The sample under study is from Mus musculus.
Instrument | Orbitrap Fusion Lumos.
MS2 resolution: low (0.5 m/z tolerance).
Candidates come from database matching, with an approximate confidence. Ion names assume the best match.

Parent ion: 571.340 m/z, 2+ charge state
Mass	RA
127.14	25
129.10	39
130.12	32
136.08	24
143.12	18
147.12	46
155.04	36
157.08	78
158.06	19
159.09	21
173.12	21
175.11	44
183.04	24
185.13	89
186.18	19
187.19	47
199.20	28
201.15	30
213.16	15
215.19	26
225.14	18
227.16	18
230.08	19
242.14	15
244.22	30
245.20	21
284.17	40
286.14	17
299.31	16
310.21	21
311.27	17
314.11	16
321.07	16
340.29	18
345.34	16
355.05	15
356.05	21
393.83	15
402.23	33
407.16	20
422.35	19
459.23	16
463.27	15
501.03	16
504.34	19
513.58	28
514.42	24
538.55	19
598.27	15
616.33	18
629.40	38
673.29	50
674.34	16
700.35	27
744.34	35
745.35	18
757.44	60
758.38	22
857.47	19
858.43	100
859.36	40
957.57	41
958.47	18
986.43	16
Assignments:
ion	m/z
y1 +R	175.11
y3 +IG	345.34
y4 +G	402.23
y6 +GK[Acetyl]	629.40
y7 +A	700.35
y8 +G	757.44
y9 +T	858.43
y10 +V	957.57
b2 +AL	185.13
b3 +V	284.17
a2	157.08
y8 13C	758.38
y9 13C	859.36
y10 13C	958.47
Ranked matches:
1) ALVTGAGK[Acetyl]GIGR [99%]
Elemental formula: C49H88N16O15 | Monoisotopic mass: 1140.6615 Da | Intensity explained: 36% | Measured neutral mass: 1140.665 Da | Residues whose order the peaks leave open: A1-L2, G7-K8, I10-G11